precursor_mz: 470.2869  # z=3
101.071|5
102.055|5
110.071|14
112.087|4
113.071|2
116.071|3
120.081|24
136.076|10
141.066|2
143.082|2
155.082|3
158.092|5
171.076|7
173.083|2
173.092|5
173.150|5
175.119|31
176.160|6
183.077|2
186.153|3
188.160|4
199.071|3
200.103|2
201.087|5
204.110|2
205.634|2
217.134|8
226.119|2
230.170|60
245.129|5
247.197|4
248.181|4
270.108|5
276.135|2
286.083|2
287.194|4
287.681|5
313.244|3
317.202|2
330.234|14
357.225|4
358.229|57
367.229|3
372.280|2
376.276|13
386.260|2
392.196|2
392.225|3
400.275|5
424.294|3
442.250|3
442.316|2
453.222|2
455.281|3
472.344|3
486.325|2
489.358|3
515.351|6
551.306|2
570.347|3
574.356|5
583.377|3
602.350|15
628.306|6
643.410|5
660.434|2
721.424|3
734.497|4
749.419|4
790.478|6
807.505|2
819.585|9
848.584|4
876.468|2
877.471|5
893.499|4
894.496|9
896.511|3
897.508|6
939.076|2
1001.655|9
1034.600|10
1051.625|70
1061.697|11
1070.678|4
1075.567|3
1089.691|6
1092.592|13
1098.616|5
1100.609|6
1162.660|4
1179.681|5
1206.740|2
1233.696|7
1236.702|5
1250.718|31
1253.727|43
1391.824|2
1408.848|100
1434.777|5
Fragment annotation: y(1) +R 175.119 | y(3) +QK(tmt) 660.434 | y(4) +F 807.505 | y(6) +PF 1051.625 | b(1) +(tmt)-Q 358.229 | b(2) +P 455.281 | b(3) +F 602.350 | b(4) +F 749.419 | b(5) +Q 877.471 | y(1)-17 158.092 | y(2)-17 515.351 | y(3)-17 643.410 | y(4)-17 790.478 | y(6)-17 1034.600 | a(1) 330.234 | a(3) 574.356 | a(4) 721.424 | p 1408.848 | internal-PFF 392.196 | Q immonium 101.071 | R-17 immonium 112.087 | F immonium 120.081 | tag ion 230.170
Top hit: (tmt)-QPFFQK(tmt)R
Confidence in the match: 99%
Modified residues: a TMT 6/10/11-plex tag on the N-terminus and a TMT 6/10/11-plex tag on K6
Formula: C61[13C]8H107N15[15N]2O14
Monoisotopic mass: 1407.8392 Da
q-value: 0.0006
Order taken from the database: none

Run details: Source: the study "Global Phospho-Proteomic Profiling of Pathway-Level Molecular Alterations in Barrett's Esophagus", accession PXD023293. Organism of origin: Homo sapiens. Experimental condition: material: esophageal biopsy; multiplexed: Barrett's esophagus, paired adjacent normal and non-Barrett's control biopsies. Proteins were proteolysed with trypsin. The experiment used Q Exactive HF-X as its mass spectrometer. Fragments with a clear isotope pattern were recalculated as singly charged ions.